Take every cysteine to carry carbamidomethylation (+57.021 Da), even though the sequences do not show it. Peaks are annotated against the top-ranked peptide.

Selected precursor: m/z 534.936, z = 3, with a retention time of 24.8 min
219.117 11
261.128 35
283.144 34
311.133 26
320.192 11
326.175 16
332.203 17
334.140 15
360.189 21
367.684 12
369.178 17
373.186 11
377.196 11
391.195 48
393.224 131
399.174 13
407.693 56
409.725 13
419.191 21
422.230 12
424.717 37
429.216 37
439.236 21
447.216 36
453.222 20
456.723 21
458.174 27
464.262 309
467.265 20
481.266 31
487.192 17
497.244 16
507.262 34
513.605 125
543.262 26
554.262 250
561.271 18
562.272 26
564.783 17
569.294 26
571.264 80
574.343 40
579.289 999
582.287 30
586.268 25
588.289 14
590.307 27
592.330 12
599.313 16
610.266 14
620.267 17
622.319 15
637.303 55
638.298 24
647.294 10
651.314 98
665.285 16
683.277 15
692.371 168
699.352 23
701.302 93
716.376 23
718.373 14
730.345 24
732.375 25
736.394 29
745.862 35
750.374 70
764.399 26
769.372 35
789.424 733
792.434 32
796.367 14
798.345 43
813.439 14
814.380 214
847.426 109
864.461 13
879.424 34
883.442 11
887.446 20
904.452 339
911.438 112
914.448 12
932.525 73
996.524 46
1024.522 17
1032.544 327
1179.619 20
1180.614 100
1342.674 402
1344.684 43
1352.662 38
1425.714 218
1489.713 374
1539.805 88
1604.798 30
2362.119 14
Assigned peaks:
- y3, 393.224
- y4, 464.262
- y5, 579.289
- y6, 692.371
- y7, 789.424
- y8, 904.452
- y9, 1032.544
- y10, 1179.619
- y10(2+), 590.307
- y11, 1342.674
- y12, 1489.713
- y12(3+), 497.244
- b2, 261.128
- b4, 571.264
- b5, 699.352
- b6, 814.380
- b6(2+), 407.693
- b7, 911.438
- b8, 1024.522
- y5-H2O, 561.271
- y12-CH4SO, 1425.714
- b3-CH4SO, 360.189
- b4-CH4SO, 507.262
- b6-H2O, 796.367
- b7-H2O(2+), 447.216
- a4, 543.262
- a7, 883.442
- a8, 996.524
- p-CH4SO(3+), 513.605
- DAF internal, 334.140
- FKD internal, 391.195
- YFK internal, 439.236
- M(ox)YF internal, 458.174
- YFKD internal, 554.262
- M(ox)YFK internal, 586.268
Candidates:
1. LM(ox)YFKDPLDAFAR, probability 99%
PTMs: oxidation on M2; Formula: C75H111N17O20S; Calculated monoisotopic mass: 1601.7912 Da; Cleavages seen: 10 of 12; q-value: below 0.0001; From protein: ArfGAP with dual PH domains 1 (Adap1, E9PY16); Residues: 282-294; Precursor neutral mass: 1601.786 Da; Residues whose order the peaks leave open: F11-R13

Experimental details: This one is from Mus musculus. Conditions of this sample: extract: BONCAT-labelled protein enrichment (DBCO beads). The sample was digested using trypsin. Acquisition was done on timsTOF Pro.